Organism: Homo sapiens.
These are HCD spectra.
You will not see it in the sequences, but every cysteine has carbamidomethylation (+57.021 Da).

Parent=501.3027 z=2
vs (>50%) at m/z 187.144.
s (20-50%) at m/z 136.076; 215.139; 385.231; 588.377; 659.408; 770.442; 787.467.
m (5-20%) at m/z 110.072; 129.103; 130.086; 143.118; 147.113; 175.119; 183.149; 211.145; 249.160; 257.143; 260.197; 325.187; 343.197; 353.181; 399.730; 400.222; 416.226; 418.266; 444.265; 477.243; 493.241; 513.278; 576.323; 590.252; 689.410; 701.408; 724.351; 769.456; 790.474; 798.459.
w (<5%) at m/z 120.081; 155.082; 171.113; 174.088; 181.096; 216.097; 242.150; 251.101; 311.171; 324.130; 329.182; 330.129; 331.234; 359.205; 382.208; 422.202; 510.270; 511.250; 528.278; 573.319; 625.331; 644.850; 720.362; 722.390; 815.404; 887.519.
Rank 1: TLQAGLSAIK
Confidence: secure, 99%
Mods: none
Formula: C44H80N12O14
Calculated monoisotopic mass: 1000.5917 Da
Precursor error: -0.8 ppm
Cleavages seen: 7 of 9
Protein match: E3 ubiquitin-protein transferase MAEA (MAEA, Q7L5Y9)
Protein's organism: Homo sapiens
Annotated peaks:
129.10 → y1-H2O
130.09 → y1-NH3
143.12 → internal GL-CO
147.11 → y1
171.11 → internal GL
187.14 → a2
215.14 → b2
242.15 → internal LQ
260.20 → y2
325.19 → b3-H2O
329.18 → internal AGLS
331.23 → y3
343.20 → b3
385.23 → y8-H2O++
418.27 → y4
588.38 → y6
659.41 → y7
769.46 → y8-H2O
770.44 → y8-NH3
787.47 → y8